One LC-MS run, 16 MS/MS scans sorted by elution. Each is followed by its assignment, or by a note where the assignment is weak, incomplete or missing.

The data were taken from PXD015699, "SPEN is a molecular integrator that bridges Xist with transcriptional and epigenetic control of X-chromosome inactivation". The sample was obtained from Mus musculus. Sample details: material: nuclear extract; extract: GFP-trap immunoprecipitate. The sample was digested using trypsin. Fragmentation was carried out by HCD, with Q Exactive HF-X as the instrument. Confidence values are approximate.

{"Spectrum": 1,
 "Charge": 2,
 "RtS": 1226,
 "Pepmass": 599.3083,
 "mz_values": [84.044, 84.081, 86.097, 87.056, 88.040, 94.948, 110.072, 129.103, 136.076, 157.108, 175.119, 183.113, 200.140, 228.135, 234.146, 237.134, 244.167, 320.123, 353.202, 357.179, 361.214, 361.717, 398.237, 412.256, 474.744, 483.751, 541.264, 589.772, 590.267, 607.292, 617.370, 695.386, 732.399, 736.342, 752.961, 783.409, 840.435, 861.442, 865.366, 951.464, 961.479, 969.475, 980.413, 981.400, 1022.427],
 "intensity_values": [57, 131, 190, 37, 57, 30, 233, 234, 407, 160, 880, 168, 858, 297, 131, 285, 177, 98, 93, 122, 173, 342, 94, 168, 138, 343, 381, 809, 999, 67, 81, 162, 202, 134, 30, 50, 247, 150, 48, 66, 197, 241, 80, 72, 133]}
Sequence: NLEGANQHVSK as its M+1 isotope (speculative, 35%); or none of these (fair, 65%)
Assigned peaks: 200.140 = a2, 228.135 = b2, 840.435 = y8, 969.475 = y9, 129.103 = y1-H2O, 110.072 = imm(H), 86.097 = imm(L/I), 84.081 = imm(K-NH3), 234.146 = y2, 357.179 = b3, 951.464 = y9-H2O, 84.044 = imm(E-H2O), 783.409 = y7, 87.056 = a1

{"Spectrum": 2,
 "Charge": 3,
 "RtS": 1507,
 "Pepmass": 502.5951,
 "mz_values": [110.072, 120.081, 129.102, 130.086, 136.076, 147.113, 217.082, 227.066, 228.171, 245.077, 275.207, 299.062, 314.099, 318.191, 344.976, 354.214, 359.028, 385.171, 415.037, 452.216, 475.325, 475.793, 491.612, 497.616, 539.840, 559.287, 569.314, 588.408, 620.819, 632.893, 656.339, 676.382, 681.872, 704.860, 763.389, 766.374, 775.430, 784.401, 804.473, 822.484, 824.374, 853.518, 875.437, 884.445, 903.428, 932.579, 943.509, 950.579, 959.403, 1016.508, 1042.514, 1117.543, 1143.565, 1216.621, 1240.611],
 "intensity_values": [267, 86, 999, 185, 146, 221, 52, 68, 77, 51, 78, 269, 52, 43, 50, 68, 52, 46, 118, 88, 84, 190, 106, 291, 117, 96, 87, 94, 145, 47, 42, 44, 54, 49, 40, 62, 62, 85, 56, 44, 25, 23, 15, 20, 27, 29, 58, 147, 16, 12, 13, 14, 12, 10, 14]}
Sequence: PPAPTSASDLHREK (firm, 99%)
Assigned peaks: 129.102 = y1-H2O, 110.072 = imm(H), 147.113 = y1, 130.086 = y1-NH3, 620.819 = y11²⁺, 569.314 = y4, 704.860 = y13²⁺, 656.339 = y12²⁺, 824.374 = b9, 884.445 = y7, 1240.611 = y11, 1042.514 = y9, 1143.565 = y10

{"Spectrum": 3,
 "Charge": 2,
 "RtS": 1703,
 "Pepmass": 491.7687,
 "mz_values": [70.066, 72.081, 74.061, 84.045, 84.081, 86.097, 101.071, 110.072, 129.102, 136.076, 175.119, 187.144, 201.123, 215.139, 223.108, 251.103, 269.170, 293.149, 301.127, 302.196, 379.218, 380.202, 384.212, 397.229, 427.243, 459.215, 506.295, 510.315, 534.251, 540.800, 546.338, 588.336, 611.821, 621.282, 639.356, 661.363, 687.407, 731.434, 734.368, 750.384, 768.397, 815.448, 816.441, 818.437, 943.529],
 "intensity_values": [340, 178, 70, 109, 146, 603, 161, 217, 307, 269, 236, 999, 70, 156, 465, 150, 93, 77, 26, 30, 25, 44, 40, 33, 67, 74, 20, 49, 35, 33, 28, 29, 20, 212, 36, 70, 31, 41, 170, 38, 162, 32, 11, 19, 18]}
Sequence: TIEELQNK(+8.01) (good, 90%)
Assigned peaks: 187.144 = a2, 86.097 = imm(L/I), 768.397 = y6, 101.071 = imm(Q), 215.139 = b2, 84.045 = imm(E-H2O), 269.170 = y2, 74.061 = a1, 510.315 = y4, 380.202 = y3-NH3, 750.384 = y6-H2O, 639.356 = y5, 397.229 = y3, 379.218 = y3-H2O

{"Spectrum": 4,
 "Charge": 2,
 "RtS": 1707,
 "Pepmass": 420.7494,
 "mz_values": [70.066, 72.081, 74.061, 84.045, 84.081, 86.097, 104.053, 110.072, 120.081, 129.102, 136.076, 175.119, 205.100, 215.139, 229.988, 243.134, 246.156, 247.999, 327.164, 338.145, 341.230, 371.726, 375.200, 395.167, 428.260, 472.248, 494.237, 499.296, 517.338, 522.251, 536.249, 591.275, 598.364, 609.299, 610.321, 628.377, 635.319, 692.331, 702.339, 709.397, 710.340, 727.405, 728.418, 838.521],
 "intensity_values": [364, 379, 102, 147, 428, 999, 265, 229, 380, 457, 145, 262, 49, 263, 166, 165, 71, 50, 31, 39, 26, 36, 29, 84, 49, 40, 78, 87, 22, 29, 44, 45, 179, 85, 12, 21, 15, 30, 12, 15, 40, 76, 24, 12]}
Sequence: IEVASSVK(+8.01) (good, 85%); or none of these (speculative, 15%)
Assigned peaks: 86.097 = imm(L/I), 72.081 = imm(V), 215.139 = a2, 598.364 = y6, 243.134 = b2, 84.045 = imm(E-H2O), 499.296 = y5, 727.405 = y7, 428.260 = y4, 341.230 = y3, 709.397 = y7-H2O

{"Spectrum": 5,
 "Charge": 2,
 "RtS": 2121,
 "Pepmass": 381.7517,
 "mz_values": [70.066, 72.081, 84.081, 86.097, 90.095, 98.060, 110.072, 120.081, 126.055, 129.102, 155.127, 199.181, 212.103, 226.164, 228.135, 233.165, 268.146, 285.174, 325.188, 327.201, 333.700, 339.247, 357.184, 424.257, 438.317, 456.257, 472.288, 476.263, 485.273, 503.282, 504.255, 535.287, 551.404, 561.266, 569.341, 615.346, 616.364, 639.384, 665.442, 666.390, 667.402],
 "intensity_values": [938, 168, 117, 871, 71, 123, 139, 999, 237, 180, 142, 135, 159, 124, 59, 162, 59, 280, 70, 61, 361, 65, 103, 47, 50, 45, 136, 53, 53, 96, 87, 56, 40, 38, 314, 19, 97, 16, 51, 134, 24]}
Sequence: SR(+10.01)AVLAK(+8.01) (tentative, 40%); or none of these (tentative, 60%)
Assigned peaks: 86.097 = imm(L/I), 72.081 = imm(V), 155.127 = y1, 226.164 = y2, 325.188 = b3, 339.247 = y3, 438.317 = y4, 424.257 = b4

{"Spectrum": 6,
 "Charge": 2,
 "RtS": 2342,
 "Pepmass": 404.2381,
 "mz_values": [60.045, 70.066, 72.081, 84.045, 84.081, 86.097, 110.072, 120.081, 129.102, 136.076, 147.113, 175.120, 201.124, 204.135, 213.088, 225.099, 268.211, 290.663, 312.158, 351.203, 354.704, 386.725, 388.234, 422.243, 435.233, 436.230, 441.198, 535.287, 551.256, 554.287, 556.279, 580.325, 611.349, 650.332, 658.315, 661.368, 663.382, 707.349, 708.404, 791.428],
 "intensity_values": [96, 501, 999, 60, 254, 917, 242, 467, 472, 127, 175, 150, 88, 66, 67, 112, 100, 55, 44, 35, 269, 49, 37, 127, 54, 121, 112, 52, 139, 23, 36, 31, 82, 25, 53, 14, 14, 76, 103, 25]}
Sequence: VPDVELK(+8.01) (speculative, 25%); or none of these (fair, 75%)
Assigned peaks: 72.081 = imm(V), 86.097 = imm(L/I), 70.066 = imm(P), 354.704 = y6²⁺, 441.198 = int PDVE, 708.404 = y6, 268.211 = y2, 611.349 = y5, 213.088 = int PD, 84.045 = imm(E-H2O), 312.158 = b3, 554.287 = int PDVEL

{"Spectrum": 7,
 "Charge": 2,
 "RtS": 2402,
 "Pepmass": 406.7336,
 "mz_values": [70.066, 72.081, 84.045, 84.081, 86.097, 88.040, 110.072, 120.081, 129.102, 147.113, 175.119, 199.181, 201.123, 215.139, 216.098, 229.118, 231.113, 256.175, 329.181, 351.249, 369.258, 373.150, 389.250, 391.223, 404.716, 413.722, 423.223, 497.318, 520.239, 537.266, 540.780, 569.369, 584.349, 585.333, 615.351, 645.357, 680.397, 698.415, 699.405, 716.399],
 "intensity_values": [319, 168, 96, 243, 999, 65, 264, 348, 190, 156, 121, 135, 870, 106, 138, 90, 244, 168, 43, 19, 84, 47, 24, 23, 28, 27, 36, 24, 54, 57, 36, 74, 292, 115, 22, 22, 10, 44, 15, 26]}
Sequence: DLSQLTK(+8.01) (tentative, 55%); or none of these (tentative, 45%)
Assigned peaks: 86.097 = imm(L/I), 201.123 = a2, 584.349 = y5, 256.175 = y2, 216.098 = int SQ, 215.139 = int LT, 84.045 = imm(Q-NH3), 229.118 = b2, 369.258 = y3, 88.040 = a1, 329.181 = int LSQ, 497.318 = y4, 351.249 = y3-H2O

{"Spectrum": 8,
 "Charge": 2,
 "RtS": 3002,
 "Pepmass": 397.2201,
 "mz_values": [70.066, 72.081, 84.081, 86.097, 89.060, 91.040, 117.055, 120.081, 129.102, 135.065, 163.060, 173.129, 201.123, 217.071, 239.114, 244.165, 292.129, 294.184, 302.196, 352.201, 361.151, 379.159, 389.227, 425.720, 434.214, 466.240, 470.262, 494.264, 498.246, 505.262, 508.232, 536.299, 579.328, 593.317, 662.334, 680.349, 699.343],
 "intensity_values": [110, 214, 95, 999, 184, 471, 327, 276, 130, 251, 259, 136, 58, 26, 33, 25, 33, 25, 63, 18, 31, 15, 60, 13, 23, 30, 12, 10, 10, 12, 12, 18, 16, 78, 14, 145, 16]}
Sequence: not identified

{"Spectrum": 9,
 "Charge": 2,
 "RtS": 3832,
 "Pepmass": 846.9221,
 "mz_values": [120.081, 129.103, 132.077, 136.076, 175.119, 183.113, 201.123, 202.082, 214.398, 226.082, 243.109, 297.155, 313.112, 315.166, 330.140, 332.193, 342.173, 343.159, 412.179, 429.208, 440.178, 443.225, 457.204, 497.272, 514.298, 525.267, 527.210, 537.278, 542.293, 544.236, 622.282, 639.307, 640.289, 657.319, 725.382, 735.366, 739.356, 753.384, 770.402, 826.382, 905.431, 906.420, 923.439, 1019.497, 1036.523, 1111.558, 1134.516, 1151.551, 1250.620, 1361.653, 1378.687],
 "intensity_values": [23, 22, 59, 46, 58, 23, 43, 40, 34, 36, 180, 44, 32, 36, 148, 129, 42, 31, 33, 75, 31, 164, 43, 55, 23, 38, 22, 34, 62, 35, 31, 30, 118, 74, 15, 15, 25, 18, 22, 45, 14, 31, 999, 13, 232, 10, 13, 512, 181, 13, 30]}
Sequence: RSPGMQIPSLS(+79.97)QRR (tentative, 60%); or none of these (tentative, 40%)
Assigned peaks: 923.439 = y7, 1036.523 = y8, 640.289 = b6-NH3, 657.319 = b6, 175.119 = y1, 826.382 = y6, 201.123 = int SL, 906.420 = y7-NH3, 639.307 = b6-H2O, 739.356 = y5, 183.113 = int SL-H2O, 770.402 = b7, 753.384 = b7-NH3, 905.431 = y7-H2O, 1019.497 = y8-NH3

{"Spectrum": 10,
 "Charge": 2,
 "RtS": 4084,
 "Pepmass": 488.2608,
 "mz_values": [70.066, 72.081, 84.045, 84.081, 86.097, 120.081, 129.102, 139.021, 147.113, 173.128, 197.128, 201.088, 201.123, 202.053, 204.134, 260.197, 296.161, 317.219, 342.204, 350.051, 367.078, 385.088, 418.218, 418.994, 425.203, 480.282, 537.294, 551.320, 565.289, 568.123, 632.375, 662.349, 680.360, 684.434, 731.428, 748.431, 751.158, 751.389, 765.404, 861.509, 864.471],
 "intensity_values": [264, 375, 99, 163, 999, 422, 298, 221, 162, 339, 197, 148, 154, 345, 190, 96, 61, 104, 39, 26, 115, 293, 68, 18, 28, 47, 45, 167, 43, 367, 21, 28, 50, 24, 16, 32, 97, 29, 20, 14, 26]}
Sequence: ER(+10.01)EAR(+10.01)ER(+10.01) (tentative, 50%); or EALERTEK (speculative, 5%); or none of these (tentative, 45%)
The fragments do not clearly separate these candidates.
Assigned peaks under the best match: 551.320 = y4, 84.045 = imm(E-H2O), 296.161 = b2, 680.360 = y5, 480.282 = y3, 662.349 = b5, 425.203 = b3

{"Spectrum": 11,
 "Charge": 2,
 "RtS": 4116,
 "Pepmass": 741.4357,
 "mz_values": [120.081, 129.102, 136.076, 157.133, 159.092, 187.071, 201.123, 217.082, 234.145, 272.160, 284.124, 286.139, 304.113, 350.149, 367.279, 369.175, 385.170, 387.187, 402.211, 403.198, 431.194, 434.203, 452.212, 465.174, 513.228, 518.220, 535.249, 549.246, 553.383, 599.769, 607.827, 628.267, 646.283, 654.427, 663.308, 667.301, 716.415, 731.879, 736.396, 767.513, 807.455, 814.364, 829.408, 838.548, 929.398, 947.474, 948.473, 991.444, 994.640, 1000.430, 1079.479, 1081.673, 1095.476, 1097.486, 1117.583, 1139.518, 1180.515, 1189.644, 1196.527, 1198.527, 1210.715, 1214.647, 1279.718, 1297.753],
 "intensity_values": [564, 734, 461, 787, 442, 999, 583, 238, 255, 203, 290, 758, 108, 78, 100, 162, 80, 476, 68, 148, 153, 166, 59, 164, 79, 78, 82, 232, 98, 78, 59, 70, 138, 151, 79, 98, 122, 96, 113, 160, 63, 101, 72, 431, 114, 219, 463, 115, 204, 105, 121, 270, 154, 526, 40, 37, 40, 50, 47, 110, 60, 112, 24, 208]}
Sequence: VTASENLLLVVASR(+10.01) (tentative, 45%); or none of these (tentative, 55%)
Assigned peaks: 201.123 = b2, 1297.753 = b13, 994.640 = y9, 272.160 = b3, 767.513 = y7, 654.427 = y6, 1210.715 = b12, 1279.718 = b13-H2O

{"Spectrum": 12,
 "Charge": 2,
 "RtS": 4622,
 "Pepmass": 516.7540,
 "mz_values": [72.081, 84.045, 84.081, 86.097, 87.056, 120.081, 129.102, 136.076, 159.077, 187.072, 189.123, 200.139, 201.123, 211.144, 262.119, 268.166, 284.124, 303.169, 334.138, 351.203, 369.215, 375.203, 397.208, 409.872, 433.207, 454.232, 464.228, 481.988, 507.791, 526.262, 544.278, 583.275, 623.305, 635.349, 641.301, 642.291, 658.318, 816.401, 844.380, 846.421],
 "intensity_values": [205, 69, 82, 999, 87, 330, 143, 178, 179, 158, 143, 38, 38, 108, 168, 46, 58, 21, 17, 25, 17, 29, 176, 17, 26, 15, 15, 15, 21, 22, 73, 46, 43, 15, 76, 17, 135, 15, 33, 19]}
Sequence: GEPLGEFNLG (firm, 99%)
Assigned peaks: 86.097 = imm(L/I), 120.081 = imm(F), 159.077 = a2, 397.208 = b4, 262.119 = int FN, 187.072 = b2, 189.123 = y2, 658.318 = int PLGEFN, 211.144 = int PL, 87.056 = imm(N), 544.278 = int PLGEF, 84.045 = imm(E-H2O), 284.124 = b3, 583.275 = b6, 268.166 = int PLG, 844.380 = b8, 375.203 = int FNL, 433.207 = y4-NH3, 303.169 = y3, 846.421 = y8, 369.215 = a4, 334.138 = int GEF, 454.232 = b5

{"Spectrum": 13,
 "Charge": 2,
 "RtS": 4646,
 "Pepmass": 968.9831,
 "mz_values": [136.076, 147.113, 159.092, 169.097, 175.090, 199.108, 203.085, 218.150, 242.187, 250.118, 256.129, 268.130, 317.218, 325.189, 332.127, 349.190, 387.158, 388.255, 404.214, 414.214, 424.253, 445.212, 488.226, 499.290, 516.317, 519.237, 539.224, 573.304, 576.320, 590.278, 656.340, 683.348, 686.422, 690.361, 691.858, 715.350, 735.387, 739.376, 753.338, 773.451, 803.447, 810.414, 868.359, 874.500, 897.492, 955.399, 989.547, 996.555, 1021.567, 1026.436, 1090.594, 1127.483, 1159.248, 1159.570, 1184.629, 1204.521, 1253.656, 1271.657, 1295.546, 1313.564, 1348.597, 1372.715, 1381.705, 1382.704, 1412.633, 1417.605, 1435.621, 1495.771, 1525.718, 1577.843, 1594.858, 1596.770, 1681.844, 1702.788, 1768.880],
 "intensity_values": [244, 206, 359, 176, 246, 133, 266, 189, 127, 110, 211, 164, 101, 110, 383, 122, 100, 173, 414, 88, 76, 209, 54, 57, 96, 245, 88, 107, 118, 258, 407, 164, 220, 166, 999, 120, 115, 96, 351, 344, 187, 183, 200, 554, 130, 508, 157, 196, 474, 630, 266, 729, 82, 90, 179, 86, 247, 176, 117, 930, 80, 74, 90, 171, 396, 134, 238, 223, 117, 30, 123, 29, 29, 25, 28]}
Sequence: PASWNQYTSVLNGGLAMK (good, 95%)
Assigned peaks: 159.092 = imm(W), 1090.594 = y11, 1253.656 = y12, 136.076 = imm(Y), 1495.771 = y14, 256.129 = b3, 147.113 = y1, 803.447 = y8, 169.097 = b2, 690.361 = y7, 989.547 = y10, 349.190 = y3, 576.320 = y6, 739.376 = y14-H2O²⁺, 1381.705 = y13, 539.224 = b5-NH3, 1681.844 = y15, 1768.880 = y16

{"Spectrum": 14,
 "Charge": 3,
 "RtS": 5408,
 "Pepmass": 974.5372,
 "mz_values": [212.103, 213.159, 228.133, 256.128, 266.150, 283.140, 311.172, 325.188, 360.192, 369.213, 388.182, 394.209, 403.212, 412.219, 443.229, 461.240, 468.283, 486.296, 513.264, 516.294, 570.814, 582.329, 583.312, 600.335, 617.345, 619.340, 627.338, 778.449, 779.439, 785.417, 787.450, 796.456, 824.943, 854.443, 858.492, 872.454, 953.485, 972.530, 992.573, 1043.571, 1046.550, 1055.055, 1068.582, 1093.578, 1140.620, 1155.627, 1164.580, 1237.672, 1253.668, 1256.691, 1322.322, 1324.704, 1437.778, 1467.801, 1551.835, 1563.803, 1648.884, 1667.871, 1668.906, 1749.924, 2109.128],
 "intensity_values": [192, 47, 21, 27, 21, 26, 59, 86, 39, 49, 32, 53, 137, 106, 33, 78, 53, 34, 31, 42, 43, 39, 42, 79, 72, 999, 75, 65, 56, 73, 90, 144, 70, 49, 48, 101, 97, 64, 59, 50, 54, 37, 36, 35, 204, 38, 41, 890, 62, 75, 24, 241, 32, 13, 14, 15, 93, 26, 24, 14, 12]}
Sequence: VLSSVNPVP(+15.99)VYTPNLSPPANAGITLPMR as its M+1 isotope (fair, 65%); or VLSSVNPVPVYTP(+15.99)NLSPPANAGITLPMR as its M+1 isotope (speculative, 20%)
These differ only in where the modification sits.
Assigned peaks under the best match: 619.340 = y12²⁺, 1237.672 = y12, 1324.704 = y13, 1140.620 = y11, 212.103 = int NP, 796.456 = b8, 403.212 = y3, 412.219 = int PNLS, 1648.884 = y16, 787.450 = y7, 325.188 = int PNL, 600.335 = b6, 461.240 = int VYTP, 617.345 = y5, 824.943 = y16²⁺, 778.449 = b8-H2O, 972.530 = y9, 311.172 = int VNP, 468.283 = b5-H2O, 1043.571 = y10, 369.213 = b4-H2O, 858.492 = y8, 213.159 = b2, 570.814 = y11²⁺, 516.294 = y4, 583.312 = b6-NH3, 582.329 = b6-H2O, 486.296 = b5, 443.229 = int TLPM, 1437.778 = y14, 388.182 = int SSVN, 283.140 = int PAN, 228.133 = int NL, 266.150 = int PPA, 1551.835 = y15, 1749.924 = y17

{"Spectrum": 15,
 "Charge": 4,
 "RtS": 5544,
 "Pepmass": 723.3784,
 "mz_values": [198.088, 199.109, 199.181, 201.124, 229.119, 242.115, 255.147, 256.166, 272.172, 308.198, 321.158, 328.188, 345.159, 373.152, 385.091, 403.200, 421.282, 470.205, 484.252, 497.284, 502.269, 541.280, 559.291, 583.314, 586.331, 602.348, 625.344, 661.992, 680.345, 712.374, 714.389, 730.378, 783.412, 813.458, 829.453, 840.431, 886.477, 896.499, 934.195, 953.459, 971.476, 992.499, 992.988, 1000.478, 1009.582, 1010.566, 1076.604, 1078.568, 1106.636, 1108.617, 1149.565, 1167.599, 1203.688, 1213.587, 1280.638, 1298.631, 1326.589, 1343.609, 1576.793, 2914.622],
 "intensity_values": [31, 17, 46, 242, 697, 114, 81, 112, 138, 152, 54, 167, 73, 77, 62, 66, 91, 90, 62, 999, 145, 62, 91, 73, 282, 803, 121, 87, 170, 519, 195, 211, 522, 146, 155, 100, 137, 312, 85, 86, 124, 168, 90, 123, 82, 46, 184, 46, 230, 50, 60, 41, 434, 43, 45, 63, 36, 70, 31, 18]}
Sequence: VEVPGTFVGPPSMPSGM(+15.99)PPLLASQPQPR as its M+1 isotope (fair, 80%); or VEVPGTFVGPPSMP(+15.99)SGMPPLLASQPQPR as its M+1 isotope (speculative, 5%); or none of these (speculative, 15%)
These differ only in where the modification sits.
Assigned peaks under the best match: 497.284 = y4, 602.348 = y11²⁺, 229.119 = b2, 783.412 = y7, 712.374 = y6, 1203.688 = y11, 896.499 = y8, 201.124 = a2, 1106.636 = y10, 730.378 = b7, 328.188 = b3, 829.453 = b8, 308.198 = int PPL, 502.269 = int PGTFV, 272.172 = y2, 886.477 = b9, 625.344 = y5, 242.115 = int PSG, 559.291 = int PGTFVG, 421.282 = int PPLL, 1009.582 = y9, 255.147 = y2-NH3, 373.152 = int MPSG, 583.314 = b6, 403.200 = int PGTF, 1280.638 = b13-H2O, 1167.599 = b12

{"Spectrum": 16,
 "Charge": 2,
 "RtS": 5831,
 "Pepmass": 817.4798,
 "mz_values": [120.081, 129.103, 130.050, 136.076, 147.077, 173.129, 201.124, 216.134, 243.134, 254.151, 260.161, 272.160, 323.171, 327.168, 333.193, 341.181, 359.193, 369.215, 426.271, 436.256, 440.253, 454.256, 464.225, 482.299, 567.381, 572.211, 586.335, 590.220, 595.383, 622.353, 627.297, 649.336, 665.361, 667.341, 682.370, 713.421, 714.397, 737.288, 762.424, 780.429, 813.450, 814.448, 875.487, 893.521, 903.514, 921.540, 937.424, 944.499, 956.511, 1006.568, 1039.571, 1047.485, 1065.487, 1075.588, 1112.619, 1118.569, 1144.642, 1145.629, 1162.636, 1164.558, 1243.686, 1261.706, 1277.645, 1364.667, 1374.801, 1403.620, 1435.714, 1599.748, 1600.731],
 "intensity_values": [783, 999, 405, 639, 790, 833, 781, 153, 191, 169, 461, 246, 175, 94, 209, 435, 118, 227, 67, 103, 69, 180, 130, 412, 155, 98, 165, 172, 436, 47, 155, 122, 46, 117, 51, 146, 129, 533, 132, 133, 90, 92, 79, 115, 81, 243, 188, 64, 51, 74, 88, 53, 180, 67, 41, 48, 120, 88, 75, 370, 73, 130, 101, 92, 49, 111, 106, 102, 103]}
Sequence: LPSALLPQTPGSVLLQ (firm, 99%)
Assigned peaks: 147.077 = y1, 260.161 = y2, 595.383 = b6, 341.181 = int PGSV, 482.299 = b5, 130.050 = y1-NH3, 272.160 = int SAL, 921.540 = b9, 369.215 = b4, 243.134 = y2-NH3, 254.151 = int SAL-H2O, 713.421 = y7, 1261.706 = b13, 1144.642 = b12-H2O, 327.168 = int PQT, 1145.629 = b12-NH3, 1039.571 = y10, 1162.636 = b12, 440.253 = int LPQT, 1374.801 = b14